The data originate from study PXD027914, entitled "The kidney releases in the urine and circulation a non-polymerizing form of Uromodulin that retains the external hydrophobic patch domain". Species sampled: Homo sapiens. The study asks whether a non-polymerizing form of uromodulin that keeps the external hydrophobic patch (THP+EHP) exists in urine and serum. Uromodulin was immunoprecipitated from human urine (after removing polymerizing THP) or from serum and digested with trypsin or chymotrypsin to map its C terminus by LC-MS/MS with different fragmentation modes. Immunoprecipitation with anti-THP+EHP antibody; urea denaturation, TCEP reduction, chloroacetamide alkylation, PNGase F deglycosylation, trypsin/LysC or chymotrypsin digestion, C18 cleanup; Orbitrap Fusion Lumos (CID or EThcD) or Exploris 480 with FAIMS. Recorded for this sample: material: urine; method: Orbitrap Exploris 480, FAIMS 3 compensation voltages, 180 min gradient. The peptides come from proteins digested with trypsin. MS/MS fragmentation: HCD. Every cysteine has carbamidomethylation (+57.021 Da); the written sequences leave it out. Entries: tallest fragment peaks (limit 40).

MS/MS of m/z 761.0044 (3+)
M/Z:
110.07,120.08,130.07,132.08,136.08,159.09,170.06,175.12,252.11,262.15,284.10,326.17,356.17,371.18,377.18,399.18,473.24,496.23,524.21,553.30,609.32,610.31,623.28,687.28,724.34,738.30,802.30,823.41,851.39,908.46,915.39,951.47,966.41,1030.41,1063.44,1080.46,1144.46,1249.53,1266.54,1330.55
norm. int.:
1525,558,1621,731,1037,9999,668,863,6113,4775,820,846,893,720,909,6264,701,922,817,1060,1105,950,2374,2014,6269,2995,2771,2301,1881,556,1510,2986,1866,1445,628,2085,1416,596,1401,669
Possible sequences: {"[+43.0058]-AHFPLDVQWNDLDYM[+15.9949]DSR": "90%"}
Calculated monoisotopic mass: 2279.9906 Da; Precursor error: +0.3 ppm; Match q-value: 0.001; Source protein: Lysosomal alpha-glucosidase (GAA, P10253); Taxon: Homo sapiens; Observed mass: 2279.991 Da; Stretches of unproven order: A1-H2
Matched peaks: 110.07: imm(H); 120.08: imm(F); 136.08: imm(Y); 159.09: imm(W); 175.12: y1; 252.11: b2; 262.15: y2; 326.17: internal PLD; 371.18: a3; 377.18: y3; 399.18: b3; 473.24: internal FPLD; 496.23: b4; 524.21: y4; 553.30: internal PLDVQ; 609.32: b5; 623.28: y5-64; 687.28: y5; 724.34: b6; 738.30: y6-64; 802.30: y6; 823.41: b7; 851.39: y7-64; 915.39: y7; 951.47: b8; 966.41: y8-64; 1030.41: y8; 1080.46: y9-64; 1144.46: y9; 1266.54: y10-64